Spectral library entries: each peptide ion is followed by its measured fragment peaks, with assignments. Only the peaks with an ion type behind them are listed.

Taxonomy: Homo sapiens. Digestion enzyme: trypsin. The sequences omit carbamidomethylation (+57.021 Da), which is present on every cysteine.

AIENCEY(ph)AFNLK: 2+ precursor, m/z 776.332
314.166  287 b3
357.180  108 internal IEN
374.241  275 y3
404.124  143 internal ENC
428.212  127 b4
521.313  339 y4
592.341  289 y5
604.147  165 internal CEY(ph)A
619.748  707 y9++
647.154  112 internal NCEY(ph)
675.263  131 y10-H2O++
684.274  999 y10++
717.290  167 b6
740.813  204 y11++
767.336  314 precursor-H2O++
767.821  444 precursor-NH3++
835.375  539 y6
964.422  975 y7
1124.446  369 y8
1178.427  163 b9
1238.497  119 y9
1367.522  113 y10
Confidence in the match: almost certain, 99%

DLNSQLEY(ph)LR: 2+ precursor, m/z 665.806
201.121  183 a2
229.114  223 b2
330.140  242 internal NSQ
531.234  176 y3
541.225  198 b5-NH3
542.744  534 y8-H2O++
543.230  307 y8-NH3++
551.750  177 y8++
558.251  127 b5
642.272  274 y4-H2O
654.312  122 b6-NH3
657.293  281 precursor-NH3++
660.278  595 y4
773.357  909 y5
884.392  189 y6-NH3
988.452  999 y7
1102.489  427 y8
Confidence in the match: almost certain, 99%